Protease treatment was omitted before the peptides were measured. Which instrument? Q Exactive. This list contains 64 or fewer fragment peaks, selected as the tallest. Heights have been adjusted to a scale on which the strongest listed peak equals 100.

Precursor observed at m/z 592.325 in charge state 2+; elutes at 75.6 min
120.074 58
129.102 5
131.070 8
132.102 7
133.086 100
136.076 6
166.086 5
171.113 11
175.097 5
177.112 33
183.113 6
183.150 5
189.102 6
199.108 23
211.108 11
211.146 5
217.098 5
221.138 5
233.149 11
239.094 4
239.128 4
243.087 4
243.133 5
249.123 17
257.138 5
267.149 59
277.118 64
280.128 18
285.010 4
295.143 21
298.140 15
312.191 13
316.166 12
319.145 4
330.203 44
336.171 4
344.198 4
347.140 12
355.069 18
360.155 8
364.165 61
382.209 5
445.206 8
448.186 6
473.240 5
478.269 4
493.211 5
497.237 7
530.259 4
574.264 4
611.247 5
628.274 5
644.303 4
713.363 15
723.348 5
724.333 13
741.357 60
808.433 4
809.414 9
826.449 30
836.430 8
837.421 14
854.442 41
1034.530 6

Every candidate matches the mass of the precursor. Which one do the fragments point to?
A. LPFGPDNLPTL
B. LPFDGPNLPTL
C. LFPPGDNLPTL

Select B (LPFDGPNLPTL). Match counts for b and y ions: 6 for A, 8 for B and 5 for C.

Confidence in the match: 0.99
Fragment matches: 741.357 -> b7, 330.203 -> y3, 854.442 -> b8, 826.449 -> a8, 713.363 -> a7, 837.421 -> b8-NH3, 312.191 -> y3-H2O, 724.333 -> b7-NH3, 233.149 -> y2, 360.155 -> int(PFD), 836.430 -> b8-H2O, 132.102 -> y1, 1034.530 -> b10-H2O, 211.146 -> b2, 628.274 -> int(PFDGPN), 382.209 -> int(GPNL), 723.348 -> b7-H2O, 183.150 -> a2, 473.240 -> b4, 530.259 -> b5